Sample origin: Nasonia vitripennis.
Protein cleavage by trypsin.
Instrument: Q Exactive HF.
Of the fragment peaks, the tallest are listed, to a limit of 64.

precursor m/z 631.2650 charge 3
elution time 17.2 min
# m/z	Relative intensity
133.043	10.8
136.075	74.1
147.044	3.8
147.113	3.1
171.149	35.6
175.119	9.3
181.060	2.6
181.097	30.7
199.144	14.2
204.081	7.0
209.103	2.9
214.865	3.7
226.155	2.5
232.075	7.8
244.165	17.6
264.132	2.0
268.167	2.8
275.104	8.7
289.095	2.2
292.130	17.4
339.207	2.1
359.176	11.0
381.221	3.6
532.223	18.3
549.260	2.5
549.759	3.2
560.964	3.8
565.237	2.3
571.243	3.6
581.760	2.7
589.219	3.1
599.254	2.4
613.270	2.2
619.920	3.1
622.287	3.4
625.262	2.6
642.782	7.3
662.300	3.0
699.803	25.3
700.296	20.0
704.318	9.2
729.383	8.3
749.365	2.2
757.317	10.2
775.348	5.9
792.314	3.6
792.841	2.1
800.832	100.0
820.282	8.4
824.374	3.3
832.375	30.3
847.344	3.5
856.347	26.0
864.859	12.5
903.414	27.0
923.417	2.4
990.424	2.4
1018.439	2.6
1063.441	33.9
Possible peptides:
#1 YQSDNSC[Carbamidomethyl]GRYPTC[Carbamidomethyl]QR - high, 99%
Modified residues: carbamidomethylation on C7 and carbamidomethylation on C13
Monoisotopic mass: 1890.7737 Da
Error: -0.3 ppm
Share of listed intensity explained: 47%
Cleavages seen: 7 of 14
Observed mass: 1890.773 Da
Fragment matches: 133.043 = imm(C(cam)) | 136.075 = imm(Y) | 175.119 = y1 | 264.132 = a2 | 275.104 = b2-NH3 | 289.095 = int. C[Carbamidomethyl]Q | 292.130 = b2 | 625.262 = prec-H2O(3+) | 642.782 = y10(2+) | 699.803 = y11(2+) | 757.317 = y12(2+) | 792.314 = y13-NH3(2+) | 800.832 = y13(2+) | 824.374 = y6 | 856.347 = y14-NH3(2+) | 864.859 = y14(2+)